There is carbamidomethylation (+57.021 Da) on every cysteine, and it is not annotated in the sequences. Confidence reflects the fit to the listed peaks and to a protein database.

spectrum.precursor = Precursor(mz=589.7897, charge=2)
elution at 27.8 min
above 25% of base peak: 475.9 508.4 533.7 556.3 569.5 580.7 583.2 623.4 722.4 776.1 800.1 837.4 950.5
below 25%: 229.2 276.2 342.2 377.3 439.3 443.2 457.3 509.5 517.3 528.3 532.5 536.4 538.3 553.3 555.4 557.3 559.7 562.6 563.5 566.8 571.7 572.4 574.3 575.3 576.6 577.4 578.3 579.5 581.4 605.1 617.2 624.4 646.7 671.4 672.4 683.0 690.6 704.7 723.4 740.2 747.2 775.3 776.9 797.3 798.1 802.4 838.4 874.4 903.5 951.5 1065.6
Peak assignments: 623.4 y5, 533.7 y9 2+, 837.4 y7, 950.5 y8, 556.3 b5, 580.7 precursor-H2O 2+, 722.4 y6, 475.9 y8 2+, 508.4 y4, 838.4 y7 isotope, 457.3 b4, 951.5 y8 isotope, 624.4 y5 isotope, 229.2 b2, 377.3 y3, 723.4 y6 isotope, 276.2 y2, 671.4 b6, 802.4 b7, 342.2 b3, 557.3 b5 isotope, 528.3 a5, 509.5 y4 isotope, 439.3 b4-H2O, 903.5 b8, 672.4 b6 isotope, 1065.6 y9, 538.3 b5-H2O
Rank 1: LDIDVDMTTR
How sure: 99%
Competing matches: none found
Formula: C48H83N13O19S | Calculated monoisotopic mass: 1177.5649 Da | Precursor mass error: -0.0 ppm | Intensity explained: 63% | Precursor neutral mass: 1177.565 Da | Residues the ladder does not order: T9-R10

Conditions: Species of origin: Eubacterium limosum. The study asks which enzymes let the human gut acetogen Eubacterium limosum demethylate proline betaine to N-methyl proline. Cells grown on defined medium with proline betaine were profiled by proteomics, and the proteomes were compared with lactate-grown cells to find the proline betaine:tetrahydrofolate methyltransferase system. Experimental condition: strain: ATCC 8486; material: cells; medium: defined medium with 50 mM proline betaine; treatment: growth substrate proline betaine. Cleavage enzyme: trypsin. Which instrument? Orbitrap Fusion. Fragment masses are of low resolution, good to about 0.5 m/z.